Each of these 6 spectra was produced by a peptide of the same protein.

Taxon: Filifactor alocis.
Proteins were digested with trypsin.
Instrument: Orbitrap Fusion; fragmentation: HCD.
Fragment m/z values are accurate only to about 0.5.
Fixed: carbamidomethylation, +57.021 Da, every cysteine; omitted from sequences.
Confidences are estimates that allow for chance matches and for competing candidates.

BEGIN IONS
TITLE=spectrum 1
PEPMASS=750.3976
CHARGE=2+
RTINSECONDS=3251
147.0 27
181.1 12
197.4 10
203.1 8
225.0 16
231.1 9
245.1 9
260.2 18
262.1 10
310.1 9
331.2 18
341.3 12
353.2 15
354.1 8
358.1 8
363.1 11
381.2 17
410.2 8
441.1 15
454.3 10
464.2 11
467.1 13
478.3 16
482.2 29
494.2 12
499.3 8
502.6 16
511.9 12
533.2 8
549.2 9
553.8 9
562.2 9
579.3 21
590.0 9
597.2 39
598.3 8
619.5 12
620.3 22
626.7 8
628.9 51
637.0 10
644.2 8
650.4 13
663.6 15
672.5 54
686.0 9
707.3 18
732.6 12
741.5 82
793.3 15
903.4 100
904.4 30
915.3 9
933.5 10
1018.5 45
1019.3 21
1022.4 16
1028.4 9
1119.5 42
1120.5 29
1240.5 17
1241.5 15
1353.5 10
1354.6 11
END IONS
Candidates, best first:
#1 GVSHTDPVGTAFALK	0.99
Peak labels: 903.4 y9, 741.5 parent-H2O++, 672.5 y13++, 628.9 y12++, 1018.5 y10, 1119.5 y11, 597.2 b6, 904.4 y9 isotope, 482.2 b5, 1120.5 y11 isotope, 147.0 y1, 1019.3 y10 isotope, 260.2 y2, 707.3 y7, 331.2 y3, 381.2 b4, 1240.5 b13, 1022.4 b11, 478.3 y4, 353.2 a4, 1241.5 b13 isotope, 793.3 b8, 650.4 y6, 464.2 b5-H2O, 363.1 b4-H2O, 454.3 a5, 1353.5 b14, 549.2 y5, 598.3 b6 isotope

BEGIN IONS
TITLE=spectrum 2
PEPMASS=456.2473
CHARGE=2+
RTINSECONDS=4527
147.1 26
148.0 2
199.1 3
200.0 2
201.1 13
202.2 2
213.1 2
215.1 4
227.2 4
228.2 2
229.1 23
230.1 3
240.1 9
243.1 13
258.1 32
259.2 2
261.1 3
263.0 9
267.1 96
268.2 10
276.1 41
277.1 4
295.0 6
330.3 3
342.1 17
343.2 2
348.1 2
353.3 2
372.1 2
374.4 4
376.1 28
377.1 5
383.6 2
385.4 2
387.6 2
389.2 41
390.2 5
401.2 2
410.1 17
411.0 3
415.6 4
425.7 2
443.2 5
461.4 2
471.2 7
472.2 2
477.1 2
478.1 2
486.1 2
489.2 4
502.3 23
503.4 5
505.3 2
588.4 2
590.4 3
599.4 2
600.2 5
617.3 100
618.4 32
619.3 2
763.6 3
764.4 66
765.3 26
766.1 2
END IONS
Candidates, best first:
#1 FFDILEK	0.99
Peak labels: 617.3 y5, 267.1 a2, 764.4 y6, 389.2 y3, 276.1 y2, 258.1 y2-H2O, 618.4 y5 isotope, 147.1 y1, 502.3 y4, 410.1 b3, 295.0 b2, 390.2 y3 isotope, 503.4 y4 isotope, 600.2 y5-NH3, 411.0 b3 isotope, 372.1 y3-NH3

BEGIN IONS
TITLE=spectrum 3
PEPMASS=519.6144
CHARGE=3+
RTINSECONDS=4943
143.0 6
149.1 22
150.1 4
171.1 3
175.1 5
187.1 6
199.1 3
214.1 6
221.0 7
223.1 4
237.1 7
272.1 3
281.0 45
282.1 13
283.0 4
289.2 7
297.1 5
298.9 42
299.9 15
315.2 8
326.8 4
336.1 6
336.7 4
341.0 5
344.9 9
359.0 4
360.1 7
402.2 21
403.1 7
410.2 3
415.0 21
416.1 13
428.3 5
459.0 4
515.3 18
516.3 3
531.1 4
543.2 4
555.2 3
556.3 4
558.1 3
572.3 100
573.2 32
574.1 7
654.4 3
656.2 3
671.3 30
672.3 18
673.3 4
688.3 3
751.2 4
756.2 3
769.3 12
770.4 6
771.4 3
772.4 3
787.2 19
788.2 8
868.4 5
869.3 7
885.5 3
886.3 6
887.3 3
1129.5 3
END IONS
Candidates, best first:
#1 VNTIDEDVVGILNR	0.99
Peak labels: 572.3 y5, 573.2 y5 isotope, 671.3 y6, 402.2 y3, 787.2 b7, 515.3 y4, 769.3 b7-H2O, 315.2 b3, 788.2 b7 isotope, 289.2 y2, 403.1 y3 isotope, 886.3 b8, 770.4 b7-H2O isotope, 214.1 b2, 175.1 y1, 428.3 b4, 543.2 b5, 410.2 b4-H2O, 516.3 y4 isotope, 885.5 y8, 887.3 b8 isotope

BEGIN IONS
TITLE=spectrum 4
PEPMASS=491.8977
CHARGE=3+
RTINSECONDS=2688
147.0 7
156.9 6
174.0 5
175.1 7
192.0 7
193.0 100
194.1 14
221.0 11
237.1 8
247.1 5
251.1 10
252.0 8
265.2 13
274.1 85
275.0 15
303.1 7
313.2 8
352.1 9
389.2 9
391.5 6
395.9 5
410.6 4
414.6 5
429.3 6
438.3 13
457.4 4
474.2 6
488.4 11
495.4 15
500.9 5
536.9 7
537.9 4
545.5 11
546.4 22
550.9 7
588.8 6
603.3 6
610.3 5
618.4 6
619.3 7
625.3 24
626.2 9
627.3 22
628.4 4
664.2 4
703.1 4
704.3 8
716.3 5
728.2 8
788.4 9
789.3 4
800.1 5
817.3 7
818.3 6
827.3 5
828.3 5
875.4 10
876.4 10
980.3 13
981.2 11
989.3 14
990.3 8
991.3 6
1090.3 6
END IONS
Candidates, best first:
#1 GYYTNSYHVDVR	0.99
Peak labels: 193.0 a2, 274.1 y2, 625.3 y5, 627.3 y10++, 495.4 y8++, 989.3 y8, 438.3 y7++, 488.4 y4, 545.5 y9++, 221.0 b2, 875.4 y7, 788.4 y6, 389.2 y3, 626.2 y5 isotope, 990.3 y8 isotope, 313.2 y5++, 175.1 y1, 789.3 y6 isotope

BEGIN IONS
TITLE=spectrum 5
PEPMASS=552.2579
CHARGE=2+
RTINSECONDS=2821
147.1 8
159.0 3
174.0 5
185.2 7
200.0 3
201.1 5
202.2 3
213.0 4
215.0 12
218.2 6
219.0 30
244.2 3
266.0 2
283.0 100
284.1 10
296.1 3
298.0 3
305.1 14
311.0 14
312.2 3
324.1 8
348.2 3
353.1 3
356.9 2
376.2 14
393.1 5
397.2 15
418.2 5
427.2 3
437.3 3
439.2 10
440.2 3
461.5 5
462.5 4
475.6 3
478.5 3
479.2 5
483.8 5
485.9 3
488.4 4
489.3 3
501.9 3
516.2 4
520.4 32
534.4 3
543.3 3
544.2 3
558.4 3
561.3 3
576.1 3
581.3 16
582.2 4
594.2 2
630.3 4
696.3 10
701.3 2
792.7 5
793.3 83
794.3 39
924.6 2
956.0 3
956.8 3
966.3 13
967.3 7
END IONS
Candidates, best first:
#1 M(ox)YPDYISAK	0.99
Peak labels: 283.0 a2, 793.3 y7, 794.3 y7 isotope, 581.3 y5, 397.2 y7++, 305.1 y3, 311.0 b2, 696.3 y6, 147.1 y1, 218.2 y2, 418.2 y4, 582.2 y5 isotope

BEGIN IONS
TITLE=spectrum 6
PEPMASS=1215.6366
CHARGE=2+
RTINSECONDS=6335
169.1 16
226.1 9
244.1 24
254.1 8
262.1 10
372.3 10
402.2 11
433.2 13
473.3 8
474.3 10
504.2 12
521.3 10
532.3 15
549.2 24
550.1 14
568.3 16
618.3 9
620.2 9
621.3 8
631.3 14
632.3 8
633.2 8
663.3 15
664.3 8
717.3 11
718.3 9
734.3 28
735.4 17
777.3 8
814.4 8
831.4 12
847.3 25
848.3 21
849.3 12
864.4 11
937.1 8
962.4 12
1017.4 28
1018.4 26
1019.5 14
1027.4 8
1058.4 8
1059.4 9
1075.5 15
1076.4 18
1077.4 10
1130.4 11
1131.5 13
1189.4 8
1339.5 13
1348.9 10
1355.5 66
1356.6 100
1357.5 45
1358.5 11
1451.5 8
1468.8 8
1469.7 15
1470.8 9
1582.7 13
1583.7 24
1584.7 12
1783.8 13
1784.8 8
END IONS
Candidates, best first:
#1 FNMGVVSLNLPQIGILANGSEEK	0.98
Peak labels: 1355.5 y13, 1017.4 y10, 734.3 y7, 847.3 y8, 1583.7 b15, 244.1 b2-H2O, 549.2 y5 or b5, 663.3 y6, 1075.5 b10, 532.3 b5-NH3 or y5-NH3, 631.3 b6-NH3, 433.2 b4-NH3, 1582.7 y15, 831.4 b8-NH3, 962.4 b9, 1584.7 b15 isotope, 1130.4 y11, 717.3 b7-H2O, 521.3 a5, 262.1 b2, 620.2 a6, 1468.8 y14, 1058.4 b10-NH3, 664.3 y6 isotope

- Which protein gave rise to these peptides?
  Anaerobic ribonucleoside-triphosphate reductase (nrdD, D6GQE0).

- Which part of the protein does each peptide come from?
  VNTIDEDVVGILNR (96-109), MYPDYISAK (376-384), FNMGVVSLNLPQIGILANGSEEK (420-442), FFDILEK (443-449), GVSHTDPVGTAFALK (518-532), GYYTNSYHVDVR (584-595).

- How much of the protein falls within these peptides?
  Coverage 11% (80/717 residues).